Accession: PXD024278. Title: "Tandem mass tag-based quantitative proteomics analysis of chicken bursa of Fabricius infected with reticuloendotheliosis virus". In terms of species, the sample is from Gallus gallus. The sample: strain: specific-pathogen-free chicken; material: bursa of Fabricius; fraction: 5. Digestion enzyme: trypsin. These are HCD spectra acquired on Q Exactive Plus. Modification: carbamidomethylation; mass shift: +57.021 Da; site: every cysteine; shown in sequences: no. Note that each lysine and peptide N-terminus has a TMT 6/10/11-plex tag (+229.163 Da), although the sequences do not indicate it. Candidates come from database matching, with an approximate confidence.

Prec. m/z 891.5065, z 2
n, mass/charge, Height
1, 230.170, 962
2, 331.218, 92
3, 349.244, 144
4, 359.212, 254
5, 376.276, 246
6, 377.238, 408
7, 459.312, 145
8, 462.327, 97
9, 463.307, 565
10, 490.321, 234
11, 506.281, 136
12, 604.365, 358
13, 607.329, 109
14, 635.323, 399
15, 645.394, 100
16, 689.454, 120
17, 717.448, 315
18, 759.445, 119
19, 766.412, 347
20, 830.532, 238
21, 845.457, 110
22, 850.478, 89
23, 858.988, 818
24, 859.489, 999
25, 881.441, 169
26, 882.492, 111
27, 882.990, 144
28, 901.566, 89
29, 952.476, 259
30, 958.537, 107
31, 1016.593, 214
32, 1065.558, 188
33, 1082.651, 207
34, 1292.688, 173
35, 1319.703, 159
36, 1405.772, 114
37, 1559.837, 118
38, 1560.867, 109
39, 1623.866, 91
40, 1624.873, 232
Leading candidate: FINLLADTSDSK
Est. probability: 99%
Theoretical neutral mass: 1780.9977 Da | Error: +0.4 ppm | Matched intensity: 57% | Bonds covered: 9 of 11 | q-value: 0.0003 | Species: Gallus gallus | Observed mass: 1780.998 Da | Residues the ladder does not order: T8-D10
Marked peaks: 230.17 -> whole tag, 349.24 -> a1, 376.28 -> y1, 377.24 -> b1, 462.33 -> a2, 463.31 -> y2, 490.32 -> b2, 604.37 -> b3, 689.45 -> a4, 717.45 -> b4, 766.41 -> y5, 830.53 -> b5, 881.44 -> y6, 882.49 -> precursor-H2O++, 882.99 -> precursor-NH3++, 901.57 -> b6, 952.48 -> y7, 1016.59 -> b7, 1065.56 -> y8, 1292.69 -> y10, 1319.70 -> b10, 1405.77 -> y11